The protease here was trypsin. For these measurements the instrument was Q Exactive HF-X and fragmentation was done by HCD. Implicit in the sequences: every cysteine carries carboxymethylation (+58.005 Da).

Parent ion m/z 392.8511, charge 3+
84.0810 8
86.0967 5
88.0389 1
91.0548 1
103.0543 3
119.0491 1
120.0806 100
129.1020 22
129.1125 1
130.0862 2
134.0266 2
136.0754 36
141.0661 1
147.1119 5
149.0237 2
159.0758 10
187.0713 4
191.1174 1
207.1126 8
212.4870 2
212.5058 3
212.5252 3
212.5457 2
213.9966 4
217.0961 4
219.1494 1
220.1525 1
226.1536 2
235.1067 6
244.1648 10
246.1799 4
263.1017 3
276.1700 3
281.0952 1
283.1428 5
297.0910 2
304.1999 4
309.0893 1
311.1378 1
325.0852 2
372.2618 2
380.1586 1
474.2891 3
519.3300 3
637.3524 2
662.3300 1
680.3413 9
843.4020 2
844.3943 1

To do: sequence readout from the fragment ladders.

The precursor, m/z 392.8511 with charge state 3+, has neutral mass 1175.531 Da.

The y ladder begins at 19.018 (water plus a proton) and is read from the C-terminus:
y1 147.1119: +128.0941 = K
y2 244.1648: +97.0529 = P
y3 372.2618: +128.0970 = K
y4 519.3300: +147.0682 = F
y5 680.3413: +161.0113 = C(+58.01)
y6 843.4020: +163.0607 = Y
Remaining mass between the last y ion and MH+: 333.14 = a gap, perhaps F + W

So far the sequence reads <gap 333.14>YCFKPK, with masses in place of the unread parts.

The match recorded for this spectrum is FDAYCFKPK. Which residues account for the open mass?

The gap of 333.14 is FDA, calculated 333.132.
Peptide mass: 1175.532 Da (calculated).

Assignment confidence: high
Annotated peaks: 84.08 immonium K-NH3, 88.04 immonium D, 120.08 immonium F, 129.10 y1-H2O, 130.09 y1-NH3, 136.08 immonium Y, 147.11 y1, 159.08 int. DA-CO, 187.07 int. DA, 226.15 y2-H2O, 235.11 a2, 244.16 y2, 263.10 b2, 276.17 int. FK, 281.10 int. CF-CO, 297.09 int. YC-CO, 309.09 int. CF, 325.09 int. YC, 372.26 y3, 519.33 y4, 680.34 y5, 843.40 y6